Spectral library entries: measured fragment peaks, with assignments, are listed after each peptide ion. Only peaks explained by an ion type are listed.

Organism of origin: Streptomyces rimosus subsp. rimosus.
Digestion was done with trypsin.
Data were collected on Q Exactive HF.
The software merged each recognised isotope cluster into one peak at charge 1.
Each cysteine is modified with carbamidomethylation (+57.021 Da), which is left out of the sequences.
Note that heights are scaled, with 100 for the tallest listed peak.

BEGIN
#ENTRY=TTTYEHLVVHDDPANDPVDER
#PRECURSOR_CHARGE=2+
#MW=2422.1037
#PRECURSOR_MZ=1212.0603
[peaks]
615.311[100] y5|1012.472[94] y9|304.162[45] y2|1411.652[37] b12|846.401[35] b7|
945.470[33] b8|1379.584[31] y12|1808.817[29] b16|1044.538[24] b9|1478.656[22] y13|
733.317[22] b6|1577.719[18] y14|1827.871[13] y16|1127.497[13] y10|1296.623[12] b11|
2119.948[10] b19|1242.526[10] y11|818.406[9] a7|705.323[8] a6|175.119[8] y1|
828.388[5] b7-H2O|1690.812[4] y15|1203.545[3] precursor-NH3 2+|927.457[3] b8-H2O|1791.791[2] b16-NH3|
1579.743[2] b14|598.289[2] y5-NH3|1393.642[2] b12-H2O|715.303[2] b6-H2O|1060.493[2] b19 2+|
350.218[2] internal HLV|917.474[2] a8|251.151[1] internal HL|994.467[1] y9-H2O|596.257[1] b5
END
How sure: secure, 99%

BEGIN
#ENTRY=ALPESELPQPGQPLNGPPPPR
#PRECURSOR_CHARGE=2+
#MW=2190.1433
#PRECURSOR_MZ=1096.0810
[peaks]
1451.779[100] y14|1226.668[47] y12|944.534[18] y9|627.302[11] b6|556.263[10] internal PESEL|
443.179[10] internal PESE|1564.862[9] y15|227.103[6] internal PE|609.291[6] b6-H2O|226.119[6] internal PQ|
740.387[5] b7|620.354[5] y6|314.136[5] internal PES|563.336[4] y5|1434.760[4] y14-NH3|
712.390[4] a7|669.345[4] y13-NH3 2+|175.120[3] y1|2007.042[3] y19|722.376[2] b7-H2O|
1354.732[2] y13|599.308[2] a6|576.318[2] internal PLNGPP|1129.608[2] y11|1780.935[2] y17|
199.109[2] internal PE-CO|466.281[2] y4|296.125[2] internal PES-H2O|734.400[1] y7|330.167[1] internal SEL|
427.219[1] internal LPES|272.171[1] y2|283.142[1] internal QPG|508.258[1] internal PQPGQ
END
How sure: secure, 99%

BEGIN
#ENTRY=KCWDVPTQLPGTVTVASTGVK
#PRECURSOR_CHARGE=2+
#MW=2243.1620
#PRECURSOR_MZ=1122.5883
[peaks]
1555.871[100] y16|1116.628[58] y12|689.309[40] b5|1128.553[18] b9|590.240[13] b4|
1229.717[13] y13|462.145[13] internal CWD|562.322[9] y6|762.443[7] y8|572.226[7] b4-H2O|
1654.944[5] y17|561.213[5] internal CWDV|1015.469[5] b8|491.285[5] y5|672.287[5] b5-NH3|
440.252[4] internal PTQL|401.184[4] internal WDV|327.168[3] internal PTQ|289.133[3] b2|475.213[3] b3|
347.118[3] internal CW|303.203[2] y3|404.251[2] y4|861.506[2] y9|1357.779[2] y14|
1019.574[2] y11|302.114[1] internal WD
END
How sure: secure, 99%

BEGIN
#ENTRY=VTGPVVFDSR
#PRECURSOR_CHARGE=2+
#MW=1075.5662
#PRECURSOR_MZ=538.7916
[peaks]
120.081[100] imm. F|262.152[35] y2|876.461[34] y8|623.317[33] y5|819.440[24] y7|
173.129[19] a2|524.248[19] y4|175.120[18] y1|722.387[13] y6|254.151[12] internal GPV|
201.124[9] b2|183.114[6] b2-H2O|977.504[6] y9|240.136[4] b3-H2O
END
How sure: secure, 99%